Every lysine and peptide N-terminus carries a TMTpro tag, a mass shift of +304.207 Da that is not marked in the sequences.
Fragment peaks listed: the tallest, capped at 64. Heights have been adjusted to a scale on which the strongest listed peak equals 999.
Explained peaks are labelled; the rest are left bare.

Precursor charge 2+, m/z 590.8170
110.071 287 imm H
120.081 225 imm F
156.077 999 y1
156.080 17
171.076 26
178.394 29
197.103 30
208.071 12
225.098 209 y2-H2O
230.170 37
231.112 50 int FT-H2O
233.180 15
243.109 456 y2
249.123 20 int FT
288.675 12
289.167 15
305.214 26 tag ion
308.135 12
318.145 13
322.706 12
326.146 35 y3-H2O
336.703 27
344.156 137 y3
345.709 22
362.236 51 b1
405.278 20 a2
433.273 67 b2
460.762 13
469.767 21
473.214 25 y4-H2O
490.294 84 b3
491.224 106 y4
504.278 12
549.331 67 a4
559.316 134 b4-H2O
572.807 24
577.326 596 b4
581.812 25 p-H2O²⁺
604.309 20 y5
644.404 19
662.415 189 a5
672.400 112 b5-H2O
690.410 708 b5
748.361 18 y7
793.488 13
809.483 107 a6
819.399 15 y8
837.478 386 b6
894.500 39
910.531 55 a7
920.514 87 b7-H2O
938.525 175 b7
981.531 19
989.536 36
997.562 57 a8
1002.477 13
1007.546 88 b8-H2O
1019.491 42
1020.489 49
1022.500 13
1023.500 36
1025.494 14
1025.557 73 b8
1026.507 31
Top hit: GAGSIFTSH, 99%
PTMs: only the fixed ones; Elemental formula: C46[13C]7H82N12[15N]2O16; Monoisotopic mass: 1179.6209 Da; Precursor mass error: -1.2 ppm; Share of listed intensity explained: 89%; Bonds covered: 8 of 8; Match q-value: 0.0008; Protein's organism: Saccharomyces cerevisiae

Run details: This sample is of Saccharomyces cerevisiae origin. The sample: strain: W303; material: cells; genotype: wild type; medium: YEPD (yeast extract, peptone, glucose); method: TMT isobaric labelling. Digestion of the proteins employed trypsin. The peptide ions were fragmented by HCD.